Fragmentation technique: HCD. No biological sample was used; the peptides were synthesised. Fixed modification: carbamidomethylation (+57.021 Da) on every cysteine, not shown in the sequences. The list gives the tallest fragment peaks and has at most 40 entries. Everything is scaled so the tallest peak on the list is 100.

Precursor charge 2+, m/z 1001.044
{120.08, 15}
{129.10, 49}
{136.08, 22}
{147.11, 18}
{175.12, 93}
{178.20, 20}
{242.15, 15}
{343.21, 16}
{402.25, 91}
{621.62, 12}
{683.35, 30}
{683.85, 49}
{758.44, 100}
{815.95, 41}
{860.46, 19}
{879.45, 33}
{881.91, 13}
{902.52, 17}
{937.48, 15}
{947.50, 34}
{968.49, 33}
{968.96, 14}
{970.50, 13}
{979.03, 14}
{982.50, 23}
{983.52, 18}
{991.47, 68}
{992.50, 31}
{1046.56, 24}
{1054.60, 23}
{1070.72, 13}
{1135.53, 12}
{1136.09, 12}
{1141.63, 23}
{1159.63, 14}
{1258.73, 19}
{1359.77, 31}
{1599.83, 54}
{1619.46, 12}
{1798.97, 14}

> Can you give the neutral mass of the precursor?
From (m/z − 1.00728) × 2 we get 2000.073 Da.

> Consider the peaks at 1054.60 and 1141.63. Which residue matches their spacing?
Measured gap 87.03 versus residue mass 87.03: a match to serine (S).

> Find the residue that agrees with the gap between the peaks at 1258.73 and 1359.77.
gap=101.04; residue=threonine (T); residue mass=101.05

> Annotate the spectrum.
  175.12 y(1)+ +R
  402.25 y(3)+ +NI
  860.46 y(7)+
  947.50 y(8)+ +S
  1046.56 y(9)+ +V
  1258.73 y(11)+ +VI
  1359.77 y(12)+ +T
  758.44 y(13)++ +R
  815.95 y(14)++ +D
  242.15 b(2)+ +IQ
  1054.60 b(9)+
  1141.63 b(10)+ +S
  1599.83 b(14)+
  120.08 imm(F)

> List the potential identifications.
IQEDRTVIVSPVFDNIR
Match confidence: high, 99%

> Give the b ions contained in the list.
b2, b9, b10 and b14.

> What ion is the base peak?
That's y(13)++ at m/z 758.44, in other words the last 13 residues (RTVIVSPVFDNIR), charge 2+.

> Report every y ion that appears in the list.
y1, y3, y7, y8, y9, y11, y12, y13 and y14.

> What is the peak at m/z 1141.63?
You are looking at b(10)+ at m/z 1141.63, which corresponds to the first 10 residues (IQEDRTVIVS), charge 1+.